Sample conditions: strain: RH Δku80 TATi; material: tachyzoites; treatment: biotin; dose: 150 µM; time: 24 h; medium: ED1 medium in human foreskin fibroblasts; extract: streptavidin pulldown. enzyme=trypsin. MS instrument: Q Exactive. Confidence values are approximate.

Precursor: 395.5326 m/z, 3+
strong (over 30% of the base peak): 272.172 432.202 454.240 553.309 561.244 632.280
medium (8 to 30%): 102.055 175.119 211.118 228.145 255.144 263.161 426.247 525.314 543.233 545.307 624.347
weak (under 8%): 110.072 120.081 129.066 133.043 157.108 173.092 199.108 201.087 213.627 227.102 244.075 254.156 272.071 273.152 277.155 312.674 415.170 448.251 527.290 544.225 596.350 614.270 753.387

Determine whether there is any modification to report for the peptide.
Yes. The peptide carries the following: carbamidomethylation on C8.

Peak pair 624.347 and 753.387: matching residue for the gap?
The separation is 129.040, consistent with glutamate (E) at residue mass 129.043.

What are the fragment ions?
175.12 → y1 +R
272.17 → y2 +P
432.20 → y3 +C[Carbamidomethyl]
561.24 → y4 +E
632.28 → y5 +A
228.15 → b2 +AR
454.24 → b4 +PE
553.31 → b5 +V
277.16 → b5^2
624.35 → b6 +A
312.67 → b6^2
753.39 → b7 +E
157.11 → y1-H2O
255.14 → y2-NH3
543.23 → y4-H2O
614.27 → y5-H2O
211.12 → b2-NH3
426.25 → a4
525.31 → a5
596.35 → a6
173.09 → internal-AE-CO
199.11 → internal-PE-CO
201.09 → internal-AE
227.10 → internal-PE
102.06 → imm(E)
133.04 → imm(C(cam))

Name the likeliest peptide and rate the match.
#1 ARPEVAEC[Carbamidomethyl]PR - 0.99

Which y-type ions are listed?
y1, y2, y3, y4 and y5.